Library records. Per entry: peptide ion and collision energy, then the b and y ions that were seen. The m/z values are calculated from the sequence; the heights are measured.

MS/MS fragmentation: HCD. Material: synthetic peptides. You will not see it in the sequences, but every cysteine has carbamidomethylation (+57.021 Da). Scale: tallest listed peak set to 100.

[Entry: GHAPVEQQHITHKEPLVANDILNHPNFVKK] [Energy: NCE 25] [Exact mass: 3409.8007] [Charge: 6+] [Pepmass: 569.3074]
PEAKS
1. 147.113 4 <y1>
2. 195.088 16 <b2>
3. 266.125 16 <b3>
4. 275.208 3 <y2>
5. 360.177 1 <b7^2>
6. 363.178 1 <b4>
7. 366.214 2 <y9^3>
8. 366.724 2 <y6^2>
9. 374.276 1 <y3>
10. 403.908 3 <y10^3>
11. 435.253 7 <y7^2>
12. 442.251 1 <y11^3>
13. 462.246 5 <b5>
14. 480.265 2 <y12^3>
15. 488.588 2 <b13^3>
16. 492.275 20 <y8^2>
17. 503.944 2 <y13^3>
18. 521.345 1 <y4>
19. 531.602 5 <b14^3>
20. 536.967 1 <y14^3>
21. 548.817 100 <y9^2>
22. 563.953 5 <b15^3>
23. 591.289 1 <b6>
24. 599.802 1 <b11^2>
25. 601.648 13 <b16^3>
26. 605.359 21 <y10^2>
27. 607.012 1 <y16^3>
28. 634.671 21 <b17^3>
29. 650.027 1 <y17^3>
30. 658.350 17 <b18^3>
31. 662.872 21 <y11^2>
32. 668.331 2 <b12^2>
33. 696.364 5 <b19^3>
34. 719.347 1 <b7>
35. 719.894 15 <y12^2>
36. 732.440 9 <y6>
37. 734.707 36 <b20^3>
38. 755.412 7 <y13^2>
39. 772.401 1 <b21^3>
40. 796.900 3 <b14^2>
41. 804.946 2 <y14^2>
42. 855.475 1 <y22^3>
43. 869.499 2 <y7>
44. 901.968 1 <b16^2>
45. 951.503 1 <b17^2>
46. 983.542 1 <y8>

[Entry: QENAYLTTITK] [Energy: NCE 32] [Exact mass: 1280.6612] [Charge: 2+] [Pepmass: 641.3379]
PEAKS
1. 147.113 21 <y1>
2. 248.160 66 <y2>
3. 258.108 26 <b2>
4. 361.245 20 <y3>
5. 372.151 8 <b3>
6. 462.292 31 <y4>
7. 563.340 77 <y5>
8. 606.252 2 <b5>
9. 676.424 100 <y6>
10. 719.336 1 <b6>
11. 839.487 84 <y7>
12. 910.524 31 <y8>
13. 1024.567 48 <y9>
14. 1153.610 8 <y10>

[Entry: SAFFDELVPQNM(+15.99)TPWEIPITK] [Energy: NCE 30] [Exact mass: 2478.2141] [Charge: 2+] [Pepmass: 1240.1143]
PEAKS
1. 147.113 3 <y1>
2. 248.160 10 <y2>
3. 306.145 9 <b3>
4. 458.297 62 <y4>
5. 568.240 10 <b5>
6. 571.381 9 <y5>
7. 697.283 19 <b6>
8. 785.900 22 <y13^2>
9. 810.367 27 <b7>
10. 835.435 3 <y14^2>
11. 909.435 17 <b8>
12. 983.556 19 <y8>
13. 1084.604 6 <y9>
14. 1134.547 8 <b10>
15. 1231.639 12 <y10>
16. 1345.682 7 <y11>
17. 1570.793 100 <y13>
18. 1669.862 5 <y14>

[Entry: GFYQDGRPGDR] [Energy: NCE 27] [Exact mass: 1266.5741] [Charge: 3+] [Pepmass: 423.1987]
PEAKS
1. 175.119 19 <y1>
2. 205.097 7 <b2>
3. 329.175 27 <y6^2>
4. 347.167 1 <y3>
5. 386.688 17 <y7^2>
6. 444.220 8 <y4>
7. 450.718 33 <y8^2>
8. 532.249 100 <y9^2>

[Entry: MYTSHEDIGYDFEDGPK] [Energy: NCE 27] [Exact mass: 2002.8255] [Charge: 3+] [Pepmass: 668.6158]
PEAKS
1. 147.113 8 <y1>
2. 295.111 11 <b2>
3. 301.187 38 <y3>
4. 416.214 7 <y4>
5. 432.663 13 <b7^2>
6. 485.711 6 <y8^2>
7. 545.257 11 <y5>
8. 692.325 59 <y6>
9. 761.328 12 <y13^2>
10. 804.844 11 <y14^2>
11. 807.352 100 <y7>
12. 855.368 95 <y15^2>
13. 864.319 31 <b7>
14. 936.900 87 <y16^2>
15. 970.415 27 <y8>
16. 977.403 11 <b8>
17. 1027.437 72 <y9>
18. 1034.425 54 <b9>
19. 1140.521 11 <y10>
20. 1255.548 7 <y11>

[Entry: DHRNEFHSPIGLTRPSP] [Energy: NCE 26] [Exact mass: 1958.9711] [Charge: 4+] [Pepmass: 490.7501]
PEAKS
1. 116.071 26 <y1>
2. 203.103 2 <y2>
3. 205.101 1 <b3^2>
4. 253.093 2 <b2>
5. 279.156 4 <y5^2>
6. 300.155 5 <y3>
7. 312.807 2 <b7^3>
8. 326.644 2 <b5^2>
9. 335.698 5 <y6^2>
10. 341.818 11 <b8^3>
11. 374.169 21 <b9^3>
12. 400.178 1 <b6^2>
13. 411.863 9 <b10^3>
14. 430.871 9 <b11^3>
15. 456.257 10 <y4>
16. 468.707 23 <b7^2>
17. 469.277 9 <y9^2>
18. 502.248 1 <b13^3>
19. 512.223 87 <b8^2>
20. 512.793 2 <y10^2>
21. 554.282 9 <b14^3>
22. 557.304 88 <y5>
23. 560.750 19 <b9^2>
24. 569.969 1 <y15^3>
25. 586.633 2 <b15^3>
26. 615.643 30 <b16^3>
27. 615.655 30 <y16^3>
28. 617.292 18 <b10^2>
29. 645.802 72 <b11^2>
30. 652.280 2 <b5>
31. 670.388 14 <y6>
32. 702.344 7 <b12^2>
33. 727.410 100 <y7>
34. 799.348 4 <b6>
35. 840.494 6 <y8>
36. 936.407 2 <b7>
37. 937.547 2 <y9>
38. 1023.439 3 <b8>

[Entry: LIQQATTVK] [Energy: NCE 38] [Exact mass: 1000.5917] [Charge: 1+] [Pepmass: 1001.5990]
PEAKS
1. 147.113 68 <y1>
2. 227.175 93 <b2>
3. 246.181 60 <y2>
4. 347.229 57 <y3>
5. 355.234 100 <b3>
6. 448.277 83 <y4>
7. 483.293 40 <b4>
8. 519.314 78 <y5>
9. 554.330 31 <b5>
10. 647.372 27 <y6>

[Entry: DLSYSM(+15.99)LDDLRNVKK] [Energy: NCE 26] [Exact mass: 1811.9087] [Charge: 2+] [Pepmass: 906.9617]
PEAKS
1. 147.113 33 <y1>
2. 229.118 40 <b2>
3. 275.208 71 <y2>
4. 316.150 50 <b3>
5. 749.390 64 <y12^2>
6. 757.504 61 <y6>
7. 769.861 27 <b13^2>
8. 792.906 100 <y13^2>
9. 833.909 72 <b14^2>
10. 849.448 90 <y14^2>
11. 872.531 53 <y7>
12. 987.558 31 <y8>
13. 1100.642 49 <y9>
14. 1334.710 39 <y11>
15. 1538.716 48 <b13>